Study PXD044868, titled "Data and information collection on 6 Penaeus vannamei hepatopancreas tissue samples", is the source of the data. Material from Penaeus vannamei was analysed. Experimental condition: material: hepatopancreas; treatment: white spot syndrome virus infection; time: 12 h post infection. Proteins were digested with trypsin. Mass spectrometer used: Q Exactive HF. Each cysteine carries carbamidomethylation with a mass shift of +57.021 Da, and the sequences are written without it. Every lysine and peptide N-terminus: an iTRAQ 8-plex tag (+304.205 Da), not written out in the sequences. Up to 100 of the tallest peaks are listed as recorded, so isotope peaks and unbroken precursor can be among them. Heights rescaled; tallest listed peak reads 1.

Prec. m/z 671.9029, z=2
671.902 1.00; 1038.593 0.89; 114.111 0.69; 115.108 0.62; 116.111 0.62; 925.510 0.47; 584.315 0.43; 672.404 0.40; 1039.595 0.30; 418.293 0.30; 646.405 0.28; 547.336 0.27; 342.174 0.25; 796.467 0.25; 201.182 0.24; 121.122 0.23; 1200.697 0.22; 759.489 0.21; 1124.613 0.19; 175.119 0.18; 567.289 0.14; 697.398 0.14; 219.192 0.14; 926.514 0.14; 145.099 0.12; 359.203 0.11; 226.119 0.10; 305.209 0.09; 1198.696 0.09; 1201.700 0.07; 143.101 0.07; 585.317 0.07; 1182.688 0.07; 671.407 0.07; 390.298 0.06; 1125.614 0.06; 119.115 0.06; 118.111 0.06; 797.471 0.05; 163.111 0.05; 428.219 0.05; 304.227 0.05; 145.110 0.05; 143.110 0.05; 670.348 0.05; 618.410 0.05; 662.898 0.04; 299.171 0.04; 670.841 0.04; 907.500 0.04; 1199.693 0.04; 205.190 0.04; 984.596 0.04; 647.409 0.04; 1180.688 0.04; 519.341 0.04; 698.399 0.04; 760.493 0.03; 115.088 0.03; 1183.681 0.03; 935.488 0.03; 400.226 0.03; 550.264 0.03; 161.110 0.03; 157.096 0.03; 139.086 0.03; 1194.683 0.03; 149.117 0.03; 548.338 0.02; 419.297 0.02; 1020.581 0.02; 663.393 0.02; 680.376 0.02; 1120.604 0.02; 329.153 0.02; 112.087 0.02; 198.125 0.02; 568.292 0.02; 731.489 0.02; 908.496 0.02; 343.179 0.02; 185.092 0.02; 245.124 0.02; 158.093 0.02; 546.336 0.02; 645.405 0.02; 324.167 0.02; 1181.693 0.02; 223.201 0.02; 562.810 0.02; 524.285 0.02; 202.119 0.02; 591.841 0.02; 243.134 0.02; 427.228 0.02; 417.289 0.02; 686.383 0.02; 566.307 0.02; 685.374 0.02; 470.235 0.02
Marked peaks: 175.12 [y1 +R] | 359.20 [y3 +PS] | 584.32 [y5 +PQ] | 697.40 [y6 +I] | 796.47 [y7 +V] | 925.51 [y8 +E] | 418.29 [b1 +L] | 547.34 [b2 +E] | 646.41 [b3 +V] | 759.49 [b4 +I] | 984.60 [b6 +PQ] | 158.09 [y1-17] | 245.12 [y2-17] | 342.17 [y3-17] | 470.24 [y4-17] | 566.31 [y5-18] | 567.29 [y5-17] | 680.38 [y6-17] | 907.50 [y8-18] | 390.30 [a1] | 519.34 [a2] | 618.41 [a3] | 662.90 [prec-18^2] | 671.90 [prec^2] | 157.10 [PS-28 internal] | 185.09 [PS internal] | 198.13 [PQ-28 internal] | 226.12 [PQ internal] | 112.09 [Imm-R-17] | 305.21 [intact tag] | 114.11 [reporter] | 115.11 [reporter] | 116.11 [reporter] | 118.11 [reporter] | 119.12 [reporter] | 121.12 [reporter] | 343.18 [y3-17 isotope] | 419.30 [b1 isotope] | 548.34 [b2 isotope] | 568.29 [y5-17 isotope] | 585.32 [y5 isotope] | 647.41 [b3 isotope] | 672.40 [prec^2 isotope] | 698.40 [y6 isotope] | 760.49 [b4 isotope] | 797.47 [y7 isotope] | 908.50 [y8-18 isotope] | 926.51 [y8 isotope]
Peptide matches:
  LEVIPQPSR - 0.99
Mods: only the fixed ones
Chemical formula: C53[13C]7H103N16[15N]O17
Calculated mass: 1341.7923 Da
Precursor error: -0.8 ppm
Share of listed intensity explained: 68%
Bond coverage: 6 of 8
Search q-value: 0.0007
Protein's organism: Penaeus vannamei
Neutral mass: 1341.791 Da